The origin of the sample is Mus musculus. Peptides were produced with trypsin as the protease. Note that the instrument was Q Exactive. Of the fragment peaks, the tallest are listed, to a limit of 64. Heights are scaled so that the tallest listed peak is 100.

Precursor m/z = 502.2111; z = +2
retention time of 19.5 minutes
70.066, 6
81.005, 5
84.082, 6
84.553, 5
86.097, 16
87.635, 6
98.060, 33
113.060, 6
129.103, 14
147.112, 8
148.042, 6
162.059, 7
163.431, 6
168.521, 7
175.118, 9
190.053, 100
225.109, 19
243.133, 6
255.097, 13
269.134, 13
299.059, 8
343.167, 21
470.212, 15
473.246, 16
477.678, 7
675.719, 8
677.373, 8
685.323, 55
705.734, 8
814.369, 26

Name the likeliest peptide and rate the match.
* (+42.01)-M(+15.99)EPDNSPR	99%

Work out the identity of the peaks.
70.066: Imm-P, 162.059: a1, 175.118: y1, 190.053: b1, 255.097: b2-CH4SO, 343.167: y6++, 470.212: p-CH4SO++, 473.246: y4, 685.323: y6, 814.369: y7